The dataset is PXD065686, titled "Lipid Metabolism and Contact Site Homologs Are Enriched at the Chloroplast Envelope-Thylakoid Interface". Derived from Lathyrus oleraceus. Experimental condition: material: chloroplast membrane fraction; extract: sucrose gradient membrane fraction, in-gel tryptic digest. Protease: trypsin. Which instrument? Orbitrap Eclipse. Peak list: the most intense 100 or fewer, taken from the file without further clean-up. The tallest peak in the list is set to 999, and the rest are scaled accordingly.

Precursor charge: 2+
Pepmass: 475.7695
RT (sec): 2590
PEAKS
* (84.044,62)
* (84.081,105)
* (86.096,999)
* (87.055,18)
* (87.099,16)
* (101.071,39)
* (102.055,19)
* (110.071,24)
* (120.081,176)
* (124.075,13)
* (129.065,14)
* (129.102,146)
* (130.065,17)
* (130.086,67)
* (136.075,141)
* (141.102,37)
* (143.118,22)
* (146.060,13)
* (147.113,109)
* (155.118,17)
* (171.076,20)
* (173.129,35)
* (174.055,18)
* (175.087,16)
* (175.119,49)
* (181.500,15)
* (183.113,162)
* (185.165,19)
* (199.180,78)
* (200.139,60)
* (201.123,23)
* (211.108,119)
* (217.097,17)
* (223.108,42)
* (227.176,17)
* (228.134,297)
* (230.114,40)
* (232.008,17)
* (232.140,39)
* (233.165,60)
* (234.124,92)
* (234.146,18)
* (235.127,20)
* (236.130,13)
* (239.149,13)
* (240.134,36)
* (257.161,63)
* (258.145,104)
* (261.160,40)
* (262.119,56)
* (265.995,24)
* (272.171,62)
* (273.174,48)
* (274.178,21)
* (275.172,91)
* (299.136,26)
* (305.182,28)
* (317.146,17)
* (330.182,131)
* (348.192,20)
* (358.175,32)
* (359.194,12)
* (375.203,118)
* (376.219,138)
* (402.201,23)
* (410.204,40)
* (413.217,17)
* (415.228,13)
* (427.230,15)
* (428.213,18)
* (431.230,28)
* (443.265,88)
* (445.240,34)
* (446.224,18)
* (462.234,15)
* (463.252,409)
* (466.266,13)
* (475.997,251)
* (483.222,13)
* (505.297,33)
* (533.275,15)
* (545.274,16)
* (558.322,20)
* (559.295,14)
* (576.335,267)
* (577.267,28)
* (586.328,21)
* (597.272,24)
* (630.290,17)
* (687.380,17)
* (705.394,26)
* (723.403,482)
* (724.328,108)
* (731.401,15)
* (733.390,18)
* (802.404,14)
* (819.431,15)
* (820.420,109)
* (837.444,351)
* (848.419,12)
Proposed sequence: INFLSTQK (confidence 99%)
PTMs: none | Precursor error: +1.2 ppm | Explained intensity: 74% | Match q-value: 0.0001 | Protein: NADH dehydrogenase [ubiquinone] iron-sulfur protein 4, mitochondrial (KIW84_042509, A0A9D4XCW7) | Protein positions: 73-80 | Species: Pisum sativum | Precursor neutral mass: 949.524 Da
Matched peaks:
84.044 Imm-Q-NH3
84.081 Imm-K-NH3
86.096 Imm-L/I
87.055 Imm-N
87.099 Imm-L/I isotope
101.071 Imm-Q
120.081 Imm-F
129.102 y1-H2O
130.086 y1-NH3
147.113 y1
173.129 internal LS-CO
183.113 internal LS-H2O
200.139 a2
201.123 internal LS
211.108 b2-NH3
228.134 b2
230.114 internal TQ
233.165 internal FL-CO
234.124 internal NF-CO
235.127 internal NF-CO isotope
257.161 y2-H2O
258.145 y2-NH3
261.160 internal FL
262.119 internal NF
275.172 y2
299.136 internal STQ-H2O
317.146 internal STQ
330.182 internal FLS-H2O
348.192 internal FLS
358.175 b3-NH3
359.194 y3-NH3
375.203 b3
376.219 y3
445.240 y4-H2O
446.224 y4-NH3
462.234 internal NFLS
463.252 y4
558.322 y5-H2O
576.335 y5
705.394 y6-H2O
723.403 y6
819.431 y7-H2O
820.420 y7-NH3
837.444 y7